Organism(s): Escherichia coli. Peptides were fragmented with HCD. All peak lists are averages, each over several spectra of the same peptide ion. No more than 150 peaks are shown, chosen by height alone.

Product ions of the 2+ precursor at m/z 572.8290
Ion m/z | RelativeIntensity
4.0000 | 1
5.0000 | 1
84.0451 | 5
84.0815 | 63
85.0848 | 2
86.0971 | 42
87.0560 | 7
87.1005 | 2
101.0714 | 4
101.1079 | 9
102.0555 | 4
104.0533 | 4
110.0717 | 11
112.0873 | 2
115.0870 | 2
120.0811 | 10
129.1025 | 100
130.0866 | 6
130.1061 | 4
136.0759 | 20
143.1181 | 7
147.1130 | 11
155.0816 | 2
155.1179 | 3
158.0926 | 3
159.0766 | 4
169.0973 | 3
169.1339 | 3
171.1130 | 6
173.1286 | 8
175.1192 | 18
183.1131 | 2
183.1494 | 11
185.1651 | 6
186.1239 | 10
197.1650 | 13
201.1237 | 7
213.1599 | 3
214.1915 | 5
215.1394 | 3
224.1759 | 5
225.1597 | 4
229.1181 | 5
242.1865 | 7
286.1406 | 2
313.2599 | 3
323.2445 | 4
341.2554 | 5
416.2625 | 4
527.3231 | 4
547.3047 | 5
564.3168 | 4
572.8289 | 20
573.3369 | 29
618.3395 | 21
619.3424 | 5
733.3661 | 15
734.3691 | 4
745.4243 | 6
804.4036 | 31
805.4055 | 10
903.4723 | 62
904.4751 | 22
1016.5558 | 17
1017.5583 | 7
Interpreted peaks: 175.1192 is y1 +R, 416.2625 is y4 +GAL, 547.3047 is y5 +M, 618.3395 is y6 +A, 733.3661 is y7 +D, 804.4036 is y8 +A, 903.4723 is y9 +V, 1016.5558 is y10 +I, 242.1865 is b2 +KI, 341.2554 is b3 +V, 527.3231 is b5 +AD, 158.0926 is y1-NH3, 224.1759 is b2-H2O, 225.1597 is b2-NH3, 323.2445 is b3-H2O, 101.1079 is a1, 214.1915 is a2, 313.2599 is a3, 564.3168 is p-NH3^2, 572.8289 is p^2, 143.1181 is int. VA-CO, 171.1130 is int. VA, 185.1651 is int. IV-CO, 213.1599 is int. IV, 286.1406 is int. VAD, 84.0815 is imm(K-NH3), 86.0971 is imm(L/I), 104.0533 is imm(M), 112.0873 is imm(R-NH3), 85.0848 is imm(K-NH3)+i, 87.1005 is imm(L/I)+i, 619.3424 is y6+i, 734.3691 is y7+i, 805.4055 is y8+i, 904.4751 is y9+i, 1017.5583 is y10+i
Peptide candidates:
1. KIVADAMGALR - near certain
Formula: C49H89N15O14S | Share of listed intensity explained: 59% | Protein: Aspartate--tRNA ligase (aspS, P21889) | Stretches of unproven order: G8-L10